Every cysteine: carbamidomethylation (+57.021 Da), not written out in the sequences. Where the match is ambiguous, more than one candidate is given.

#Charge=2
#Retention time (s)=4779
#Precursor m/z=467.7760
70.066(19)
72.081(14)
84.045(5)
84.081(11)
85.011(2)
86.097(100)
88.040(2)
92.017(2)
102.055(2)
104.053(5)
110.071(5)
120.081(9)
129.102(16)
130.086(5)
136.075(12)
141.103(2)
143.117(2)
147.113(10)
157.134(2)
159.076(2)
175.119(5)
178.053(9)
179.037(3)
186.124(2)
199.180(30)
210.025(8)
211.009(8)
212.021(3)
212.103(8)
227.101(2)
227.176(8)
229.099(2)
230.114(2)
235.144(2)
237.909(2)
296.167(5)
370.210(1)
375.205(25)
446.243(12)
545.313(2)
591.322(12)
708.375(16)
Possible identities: {"IIYVAPMK": 0.99}
Modified residues: none
Formula: C45H75N9O10S
Matched intensity: 73%
Protein: U5 small nuclear ribonucleoprotein 200 kDa helicase (Brr2, Q9VUV9)
Residues: 538-545
Taxon: Drosophila melanogaster
Neutral mass: 933.537 Da
Assignments:
immonium P 70.066
immonium V 72.081
immonium K-NH3 84.081
immonium L/I 86.097
immonium M 104.053
y(1)-H2O 129.102
y(1)-NH3 130.086
immonium Y 136.075
y(1) 147.113
a(2) 199.180
b(2) 227.176
internal PM 229.099
y(3) 375.205
y(4) 446.243
y(5) 545.313
y(6) 708.375

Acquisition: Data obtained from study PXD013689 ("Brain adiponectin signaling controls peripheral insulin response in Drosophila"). The sample analysed here came from Drosophila melanogaster. The sample: material: whole larvae lysate; extract: anti-Myc immunoprecipitation. Proteins were cut into peptides with trypsin. The instrument used was Q Exactive.